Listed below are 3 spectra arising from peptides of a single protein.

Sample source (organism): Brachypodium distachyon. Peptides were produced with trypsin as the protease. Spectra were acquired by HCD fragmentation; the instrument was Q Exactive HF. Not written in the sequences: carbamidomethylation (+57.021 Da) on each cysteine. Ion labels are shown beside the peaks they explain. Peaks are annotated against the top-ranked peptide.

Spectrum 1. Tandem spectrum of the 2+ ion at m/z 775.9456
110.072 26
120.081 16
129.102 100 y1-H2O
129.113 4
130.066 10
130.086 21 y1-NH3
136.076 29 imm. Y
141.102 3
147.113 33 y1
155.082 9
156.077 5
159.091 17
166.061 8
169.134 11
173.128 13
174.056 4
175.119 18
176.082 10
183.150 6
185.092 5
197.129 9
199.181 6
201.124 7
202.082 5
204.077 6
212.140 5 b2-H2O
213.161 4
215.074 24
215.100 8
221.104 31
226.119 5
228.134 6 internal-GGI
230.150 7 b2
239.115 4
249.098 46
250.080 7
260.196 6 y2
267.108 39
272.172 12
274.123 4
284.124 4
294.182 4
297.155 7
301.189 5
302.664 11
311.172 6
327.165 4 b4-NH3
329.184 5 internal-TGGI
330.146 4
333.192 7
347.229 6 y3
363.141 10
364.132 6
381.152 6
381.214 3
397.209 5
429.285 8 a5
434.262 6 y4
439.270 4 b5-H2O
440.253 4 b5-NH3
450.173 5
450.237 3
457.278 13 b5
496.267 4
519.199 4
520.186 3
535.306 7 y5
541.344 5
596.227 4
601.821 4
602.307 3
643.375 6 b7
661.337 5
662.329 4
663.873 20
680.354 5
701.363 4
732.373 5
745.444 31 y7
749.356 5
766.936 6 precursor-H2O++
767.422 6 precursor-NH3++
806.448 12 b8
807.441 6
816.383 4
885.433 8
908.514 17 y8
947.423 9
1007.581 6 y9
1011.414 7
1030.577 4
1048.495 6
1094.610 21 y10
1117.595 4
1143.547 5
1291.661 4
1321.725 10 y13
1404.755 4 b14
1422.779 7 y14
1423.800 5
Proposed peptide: KTGGISVYPLTSSIK, 0.99

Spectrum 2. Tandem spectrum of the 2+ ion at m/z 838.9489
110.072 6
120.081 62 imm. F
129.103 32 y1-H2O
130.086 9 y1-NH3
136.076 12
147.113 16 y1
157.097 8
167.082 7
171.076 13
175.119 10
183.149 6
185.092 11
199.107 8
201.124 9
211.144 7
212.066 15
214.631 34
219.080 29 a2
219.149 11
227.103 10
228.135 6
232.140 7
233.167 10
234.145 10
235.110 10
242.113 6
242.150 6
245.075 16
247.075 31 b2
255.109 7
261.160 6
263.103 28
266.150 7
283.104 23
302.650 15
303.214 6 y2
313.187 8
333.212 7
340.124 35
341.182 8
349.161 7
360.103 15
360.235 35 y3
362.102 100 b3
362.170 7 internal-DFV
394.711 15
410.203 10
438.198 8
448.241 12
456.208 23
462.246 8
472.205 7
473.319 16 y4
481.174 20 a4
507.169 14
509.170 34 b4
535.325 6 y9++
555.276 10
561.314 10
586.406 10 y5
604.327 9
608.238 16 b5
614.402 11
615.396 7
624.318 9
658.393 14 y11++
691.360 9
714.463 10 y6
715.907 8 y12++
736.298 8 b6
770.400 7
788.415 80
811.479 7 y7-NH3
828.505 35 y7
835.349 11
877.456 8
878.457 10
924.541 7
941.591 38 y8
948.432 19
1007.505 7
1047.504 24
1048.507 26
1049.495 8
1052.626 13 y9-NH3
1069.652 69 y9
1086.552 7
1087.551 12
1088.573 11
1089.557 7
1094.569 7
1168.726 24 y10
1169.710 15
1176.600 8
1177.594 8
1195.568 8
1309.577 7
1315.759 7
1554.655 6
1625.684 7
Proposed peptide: DMDFVQLNQLIGRK, 0.99

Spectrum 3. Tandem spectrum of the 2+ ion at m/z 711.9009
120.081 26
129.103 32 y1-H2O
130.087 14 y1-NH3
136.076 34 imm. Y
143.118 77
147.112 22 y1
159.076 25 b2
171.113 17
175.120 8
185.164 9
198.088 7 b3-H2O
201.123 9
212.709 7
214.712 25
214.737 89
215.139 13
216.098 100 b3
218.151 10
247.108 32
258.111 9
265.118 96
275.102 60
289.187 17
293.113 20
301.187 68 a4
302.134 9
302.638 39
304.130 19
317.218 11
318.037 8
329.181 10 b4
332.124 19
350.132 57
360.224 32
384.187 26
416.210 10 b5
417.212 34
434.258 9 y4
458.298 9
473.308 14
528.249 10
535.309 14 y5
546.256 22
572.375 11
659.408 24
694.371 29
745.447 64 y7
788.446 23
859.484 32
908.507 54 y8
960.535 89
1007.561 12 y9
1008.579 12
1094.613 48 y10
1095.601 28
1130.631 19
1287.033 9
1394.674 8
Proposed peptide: TGGISVYPLTSSIK, 0.99
Looks chimeric with: EYGITAESVIAAAK (2+, m/z 711.88): 218.151 = y2, 289.187 = y3, 293.113 = b2, 350.132 = b3, 360.224 = y4, 473.308 = y5, 572.375 = y6, 659.408 = y7, 788.446 = y8, 859.484 = y9, 960.535 = y10

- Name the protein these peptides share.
  Peptidase M16C associated domain-containing protein (LOC100836872, I1IEX5).

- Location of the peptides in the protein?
  DMDFVQLNQLIGRK (696-709), KTGGISVYPLTSSIK (709-723), TGGISVYPLTSSIK (710-723).

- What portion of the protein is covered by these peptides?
  Residues covered: 28; residues in the protein: 1083; coverage: 3%.